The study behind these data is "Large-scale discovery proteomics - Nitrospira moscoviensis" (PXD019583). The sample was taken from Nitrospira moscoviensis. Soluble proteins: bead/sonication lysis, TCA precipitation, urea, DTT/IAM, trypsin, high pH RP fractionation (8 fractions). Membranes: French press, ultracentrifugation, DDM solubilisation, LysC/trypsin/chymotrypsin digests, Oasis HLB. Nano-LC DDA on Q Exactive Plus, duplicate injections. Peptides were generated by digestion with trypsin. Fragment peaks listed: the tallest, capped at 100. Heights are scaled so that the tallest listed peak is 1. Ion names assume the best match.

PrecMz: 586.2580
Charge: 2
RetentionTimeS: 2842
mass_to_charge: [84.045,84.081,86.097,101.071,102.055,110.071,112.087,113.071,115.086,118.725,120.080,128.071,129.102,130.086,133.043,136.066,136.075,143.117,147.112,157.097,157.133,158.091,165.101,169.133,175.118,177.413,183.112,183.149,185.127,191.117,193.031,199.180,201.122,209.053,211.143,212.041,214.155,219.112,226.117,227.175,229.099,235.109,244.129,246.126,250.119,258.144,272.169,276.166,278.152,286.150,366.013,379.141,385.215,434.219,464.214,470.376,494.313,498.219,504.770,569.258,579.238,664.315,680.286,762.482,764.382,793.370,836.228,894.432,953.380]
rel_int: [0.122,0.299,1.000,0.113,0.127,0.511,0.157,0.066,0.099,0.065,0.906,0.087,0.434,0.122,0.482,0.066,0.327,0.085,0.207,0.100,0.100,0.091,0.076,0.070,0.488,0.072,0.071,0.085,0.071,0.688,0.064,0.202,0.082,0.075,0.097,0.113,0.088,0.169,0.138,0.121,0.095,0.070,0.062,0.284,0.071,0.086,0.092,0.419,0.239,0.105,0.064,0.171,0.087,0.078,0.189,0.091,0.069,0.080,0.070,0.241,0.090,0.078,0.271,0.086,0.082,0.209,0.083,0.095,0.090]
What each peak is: 147.11 (y1 +K); 278.15 (y2 +M); 464.21 (y4 +GE); 579.24 (y5 +D); 680.29 (y6 +T); 793.37 (y7 +L); 219.11 (b2 +AF); 379.14 (b3 +C(+57.02)); 129.10 (y1-H2O); 130.09 (y1-NH3); 191.12 (a2); 84.05 (immonium E-H2O); 84.08 (immonium K-NH3); 86.10 (immonium L/I); 102.06 (immonium E); 120.08 (immonium F); 133.04 (immonium C(cam))
Putative IDs:
1) AFC(+57.02)LTDGEMK (confidence 0.99)
PTMs: carbamidomethylation on C3
Elemental formula: C49H78N12O17S2
Theoretical neutral mass: 1170.5049 Da
Protein match: Uncharacterized protein (NITMOv2_3785, A0A0K2GGW2)
Residues: 77-86
Precursor neutral mass: 1170.501 Da